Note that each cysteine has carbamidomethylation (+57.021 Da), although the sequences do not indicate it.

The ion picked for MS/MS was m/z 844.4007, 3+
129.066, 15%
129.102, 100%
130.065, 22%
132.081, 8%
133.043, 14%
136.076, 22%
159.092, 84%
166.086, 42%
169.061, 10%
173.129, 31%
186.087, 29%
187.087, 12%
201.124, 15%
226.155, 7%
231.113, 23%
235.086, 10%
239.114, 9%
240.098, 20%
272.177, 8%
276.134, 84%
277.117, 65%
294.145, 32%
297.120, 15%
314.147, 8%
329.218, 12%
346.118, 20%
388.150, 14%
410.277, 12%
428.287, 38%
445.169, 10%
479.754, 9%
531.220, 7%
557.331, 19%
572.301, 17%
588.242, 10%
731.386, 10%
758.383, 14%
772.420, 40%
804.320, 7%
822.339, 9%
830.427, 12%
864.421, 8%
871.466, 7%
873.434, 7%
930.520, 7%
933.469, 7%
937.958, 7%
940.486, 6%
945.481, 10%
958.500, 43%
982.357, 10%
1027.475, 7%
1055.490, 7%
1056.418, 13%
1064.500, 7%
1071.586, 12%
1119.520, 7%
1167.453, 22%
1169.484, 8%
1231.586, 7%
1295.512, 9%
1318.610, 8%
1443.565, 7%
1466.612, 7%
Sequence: SLKVESGAWIGYEHTSFCGQQF
Match confidence: 0.99
Chemical formula: C114H163N29O35S
Theoretical neutral mass: 2530.1587 Da
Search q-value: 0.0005
Protein match: Beta-crystallin A3 (CRYBA1, P05813)
Location: 65-86
Matched peaks: 129.066 -> int GA, 133.043 -> C(cam) immonium, 136.076 -> Y immonium, 159.092 -> W immonium, 166.086 -> y1, 173.129 -> a2, 186.087 -> int GQ, 201.124 -> b2, 239.114 -> int HT, 276.134 -> y2-H2O, 277.117 -> y2-NH3, 294.145 -> y2, 314.147 -> int GQQ, 329.218 -> b3, 346.118 -> int CGQ, 410.277 -> b4-H2O, 428.287 -> b4, 479.754 -> b9 2+, 531.220 -> int YEHT, 557.331 -> b5, 772.420 -> b8, 864.421 -> b16-H2O 2+, 873.434 -> b16 2+, 937.958 -> b17-H2O 2+, 940.486 -> b9-H2O, 958.500 -> b9, 1055.490 -> b19 2+, 1071.586 -> b10, 1119.520 -> b20 2+, 1443.565 -> y12-NH3

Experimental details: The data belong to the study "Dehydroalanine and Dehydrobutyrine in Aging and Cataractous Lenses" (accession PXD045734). The specimen is from Homo sapiens. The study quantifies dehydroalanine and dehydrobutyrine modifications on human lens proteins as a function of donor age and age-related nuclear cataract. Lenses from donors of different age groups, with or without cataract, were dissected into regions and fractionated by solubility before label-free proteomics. The sample: material: lens fiber cells; extract: urea-insoluble fraction; lens region: outer nucleus. The sample was digested using trypsin. Instrument = Q Exactive; fragmentation = HCD.